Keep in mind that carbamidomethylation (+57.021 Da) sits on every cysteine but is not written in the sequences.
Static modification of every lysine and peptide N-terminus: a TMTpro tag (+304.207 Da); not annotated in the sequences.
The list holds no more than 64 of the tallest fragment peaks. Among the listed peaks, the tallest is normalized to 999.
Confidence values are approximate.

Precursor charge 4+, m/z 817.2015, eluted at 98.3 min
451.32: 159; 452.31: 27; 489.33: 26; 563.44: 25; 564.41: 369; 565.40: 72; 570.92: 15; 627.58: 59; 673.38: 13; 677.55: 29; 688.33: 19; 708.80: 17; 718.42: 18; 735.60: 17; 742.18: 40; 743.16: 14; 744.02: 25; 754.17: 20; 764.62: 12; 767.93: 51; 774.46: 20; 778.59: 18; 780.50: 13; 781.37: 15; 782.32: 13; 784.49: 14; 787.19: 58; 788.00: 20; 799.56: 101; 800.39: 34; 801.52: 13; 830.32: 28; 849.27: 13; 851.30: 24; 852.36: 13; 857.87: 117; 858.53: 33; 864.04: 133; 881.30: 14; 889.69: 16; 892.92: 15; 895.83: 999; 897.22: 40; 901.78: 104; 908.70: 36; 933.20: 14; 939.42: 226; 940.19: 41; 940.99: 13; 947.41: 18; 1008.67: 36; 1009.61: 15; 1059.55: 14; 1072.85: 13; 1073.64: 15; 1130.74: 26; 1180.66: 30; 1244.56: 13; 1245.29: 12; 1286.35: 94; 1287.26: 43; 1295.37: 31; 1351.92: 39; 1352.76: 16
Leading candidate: RGEPPLSVLTQDSMTVEDVETLIK
Confidence: secure, 99%
Modified residues: only the fixed ones | Matched intensity: 31% | Bonds covered: 9 of 23 | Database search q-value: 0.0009 | Protein match: H(+)/Cl(-) exchange transporter 4 (CLCN4, P51793) | Precursor neutral mass: 3264.777 Da | Order not shown by the fragments: R1-L9, T10-Q11, S13-M14, T15-V16, E17-D18, V19-T21
Assignments:
y2+	564.41
y1+	451.32
b12++	799.56
b21-H2O++	1286.35
y2+ M+1	565.40
b9++	627.58
b11++	742.18
b22++	1351.92
b16++	1008.67
b14++	908.70
b21++	1295.37
y3+	677.55
y1+ M+1	452.31
b18++	1130.74

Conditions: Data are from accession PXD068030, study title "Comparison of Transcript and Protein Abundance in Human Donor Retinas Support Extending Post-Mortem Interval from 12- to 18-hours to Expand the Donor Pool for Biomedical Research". Sample source (organism): Homo sapiens. Experimental condition: material: retina (macular punch inferior to fovea); mixed in multiplex: post-mortem interval 12 h and 18 h, 7 donors; fraction: high pH fraction 26% acetonitrile. The digestion used trypsin. Acquisition details: instrument Orbitrap Eclipse, fragmentation CID. Fragments were measured at unit resolution, so match them within 0.5 m/z.